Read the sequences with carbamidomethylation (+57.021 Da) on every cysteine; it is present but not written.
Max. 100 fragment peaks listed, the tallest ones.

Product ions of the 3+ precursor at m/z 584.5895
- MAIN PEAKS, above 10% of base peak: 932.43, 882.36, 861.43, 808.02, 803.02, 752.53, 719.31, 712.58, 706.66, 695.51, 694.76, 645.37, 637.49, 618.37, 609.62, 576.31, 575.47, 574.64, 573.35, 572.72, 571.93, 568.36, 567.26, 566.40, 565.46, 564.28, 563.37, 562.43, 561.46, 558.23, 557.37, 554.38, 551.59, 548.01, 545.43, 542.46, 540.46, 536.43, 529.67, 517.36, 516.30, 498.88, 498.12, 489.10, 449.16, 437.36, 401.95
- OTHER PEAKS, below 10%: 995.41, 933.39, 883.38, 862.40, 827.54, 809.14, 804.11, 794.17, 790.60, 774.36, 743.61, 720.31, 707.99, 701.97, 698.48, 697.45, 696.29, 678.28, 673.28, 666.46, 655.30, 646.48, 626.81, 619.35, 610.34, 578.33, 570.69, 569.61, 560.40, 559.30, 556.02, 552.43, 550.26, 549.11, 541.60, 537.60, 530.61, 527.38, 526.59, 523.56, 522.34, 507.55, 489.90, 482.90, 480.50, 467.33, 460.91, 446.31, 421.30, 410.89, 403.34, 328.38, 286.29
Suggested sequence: M[Oxidation]TDDGHFASEEIQQK
Assignment confidence: 0.99
Alternative assignments: none in contention
PTMs: oxidation on M1
Formula: C72H110N20O29S
Calculated monoisotopic mass: 1750.7468 Da
Precursor mass error: -0.1 ppm
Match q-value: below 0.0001
Protein's organism: Magallana gigas
Order taken from the database: G5-H6, Q13-K15
Fragment annotation: 403.34 [y3], 516.30 [y4], 645.37 [y5], 774.36 [y6], 861.43 [y7], 932.43 [y8], 540.46 [y9^2], 637.49 [y11^2], 694.76 [y12^2], 752.53 [y13^2], 803.02 [y14^2], 673.28 [b6], 410.89 [b7^2], 446.31 [b8^2], 554.38 [b10^2], 655.30 [b6-H2O], 646.48 [y5 M+1], 862.40 [y7 M+1], 933.39 [y8 M+1]

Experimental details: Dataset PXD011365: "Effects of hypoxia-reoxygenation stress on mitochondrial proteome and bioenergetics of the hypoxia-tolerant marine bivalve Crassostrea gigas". The sample analysed here came from Magallana gigas. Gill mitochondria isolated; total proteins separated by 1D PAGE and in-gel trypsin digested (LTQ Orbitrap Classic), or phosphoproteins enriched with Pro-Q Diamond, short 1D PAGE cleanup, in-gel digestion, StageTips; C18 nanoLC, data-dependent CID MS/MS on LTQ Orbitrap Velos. Conditions of this sample: material: gill mitochondria; extract: phosphoprotein-enriched mitochondrial proteins. Digestion: trypsin. MS2 resolution: low (0.5 m/z tolerance).